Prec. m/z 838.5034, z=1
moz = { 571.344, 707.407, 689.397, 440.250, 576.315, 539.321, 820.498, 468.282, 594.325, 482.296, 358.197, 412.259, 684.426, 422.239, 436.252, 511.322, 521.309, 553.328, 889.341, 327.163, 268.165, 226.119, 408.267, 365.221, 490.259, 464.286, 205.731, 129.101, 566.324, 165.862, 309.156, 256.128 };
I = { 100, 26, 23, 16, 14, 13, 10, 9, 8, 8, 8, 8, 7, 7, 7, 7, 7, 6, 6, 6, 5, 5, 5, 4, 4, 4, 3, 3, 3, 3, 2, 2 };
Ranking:
#1 GPLPAGTIL - 99%
Monoisotopic mass: 837.4960 Da; Cleavages seen: 6 of 8; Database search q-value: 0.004; Protein match: Host cell factor 1 (HCFC1, P51610); Protein positions: 714-722
Annotation: 226.119 internal PAG; 268.165 b3; 327.163 internal PAGT; 365.221 b4; 436.252 b5; 440.250 internal PAGTI; 553.328 y6-H2O; 571.344 y6; 576.315 b7-H2O; 594.325 b7; 684.426 y7; 689.397 b8-H2O; 707.407 b8; 820.498 parent-H2O

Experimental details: Biological source: Homo sapiens. Sample conditions: strain: C1R.B*07:02; material: B-lymphoblastoid cells; genotype: transfected with HLA-B*07:02; treatment: uninfected; extract: HLA class I peptides immunopurified with W6/32 antibody; fraction: pool 1. Sample preparation did not include digestion with a protease. The instrument in this experiment was Q Exactive.